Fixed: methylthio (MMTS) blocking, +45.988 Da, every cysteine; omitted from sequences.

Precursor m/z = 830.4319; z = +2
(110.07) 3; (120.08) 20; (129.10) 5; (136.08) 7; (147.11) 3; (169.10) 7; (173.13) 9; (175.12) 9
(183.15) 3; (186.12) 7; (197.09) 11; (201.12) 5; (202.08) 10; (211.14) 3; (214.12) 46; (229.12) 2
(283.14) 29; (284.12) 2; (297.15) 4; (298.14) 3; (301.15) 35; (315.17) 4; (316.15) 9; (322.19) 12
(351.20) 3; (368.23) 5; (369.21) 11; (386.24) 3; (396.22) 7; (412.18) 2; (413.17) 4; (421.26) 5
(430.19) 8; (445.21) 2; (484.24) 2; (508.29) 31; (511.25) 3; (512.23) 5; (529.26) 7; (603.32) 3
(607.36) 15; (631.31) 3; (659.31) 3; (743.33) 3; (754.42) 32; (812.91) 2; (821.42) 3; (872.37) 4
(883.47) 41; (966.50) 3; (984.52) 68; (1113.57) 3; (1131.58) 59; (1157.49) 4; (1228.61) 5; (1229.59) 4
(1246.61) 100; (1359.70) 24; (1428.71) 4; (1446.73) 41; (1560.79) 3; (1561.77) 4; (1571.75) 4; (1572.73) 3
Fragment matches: {"175.12": "y1 +R", "322.19": "y2 +F", "421.26": "y3 +V", "508.29": "y4 +S", "607.36": "y5 +V", "754.42": "y6 +F", "883.47": "y7 +E", "984.52": "y8 +T", "1131.58": "y9 +F", "1246.61": "y10 +D", "1359.70": "y11 +L", "1446.73": "y12 +S", "214.12": "b2 +VN", "301.15": "b3 +S", "529.26": "b5 +LD", "966.50": "y8-H2O", "1113.57": "y9-H2O", "1228.61": "y10-H2O", "1229.59": "y10-NH3", "1428.71": "y12-H2O", "197.09": "b2-NH3", "283.14": "b3-H2O", "284.12": "b3-NH3", "396.22": "b4-H2O", "511.25": "b5-H2O", "512.23": "b5-NH3", "659.31": "b6-NH3", "186.12": "a2", "821.42": "parent-H2O^2", "173.13": "int SL-CO", "201.12": "int SL", "202.08": "int NS", "229.12": "int LD", "297.15": "int NSL-H2O", "298.14": "int SLD-H2O", "315.17": "int NSL", "316.15": "int SLD", "430.19": "int NSLD", "120.08": "imm. F"}
Proposed peptide: VNSLDFTEFVSVFR (high, 90%)
Formula: C77H114N18O23; Precursor mass error: +11.3 ppm; Share of listed intensity explained: 88%; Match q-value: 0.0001; Species: Rattus norvegicus; Neutral mass: 1658.849 Da; Order not fixed by the main ion series: V1-N2

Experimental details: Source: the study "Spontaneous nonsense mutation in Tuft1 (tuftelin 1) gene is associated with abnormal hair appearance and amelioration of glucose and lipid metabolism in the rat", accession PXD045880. The material is from Rattus norvegicus. Experimental condition: strain: BXH6 recombinant inbred; material: liver; genotype: Tuft1 nonsense mutant. Digestion of the proteins employed trypsin. Fragmentation: HCD; instrument: Orbitrap Exploris 480.